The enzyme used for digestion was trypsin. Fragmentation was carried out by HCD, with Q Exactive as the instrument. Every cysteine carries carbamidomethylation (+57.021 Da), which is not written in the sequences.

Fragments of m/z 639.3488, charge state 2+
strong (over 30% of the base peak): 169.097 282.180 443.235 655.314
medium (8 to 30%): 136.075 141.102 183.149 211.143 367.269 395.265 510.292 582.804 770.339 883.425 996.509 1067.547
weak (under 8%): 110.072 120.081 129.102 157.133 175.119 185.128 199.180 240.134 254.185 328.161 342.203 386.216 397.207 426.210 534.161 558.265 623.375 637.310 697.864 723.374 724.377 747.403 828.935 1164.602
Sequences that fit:
- IPAIIDPDGPGGR	0.99
Modifications: none | Calculated monoisotopic mass: 1276.6776 Da | Backbone bonds with an ion: 10 of 12 | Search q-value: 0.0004 | Precursor neutral mass: 1276.683 Da
Explained peaks:
- y1+, 175.119
- y4+, 386.216
- y5+, 443.235
- y6+, 558.265
- y7+, 655.314
- y7++, 328.161
- y8+, 770.339
- y9+, 883.425
- y10+, 996.509
- y11+, 1067.547
- y12+, 1164.602
- y12++, 582.804
- b2+, 211.143
- b3+, 282.180
- b4+, 395.265
- b6+, 623.375
- y5-NH3+, 426.210
- y7-H2O+, 637.310
- a2+, 183.149
- a3+, 254.185
- a4+, 367.269
- int PA-CO, 141.102
- int AI-CO, 157.133
- int PA, 169.097
- int AI, 185.128
- int IID, 342.203
- int PAIID, 510.292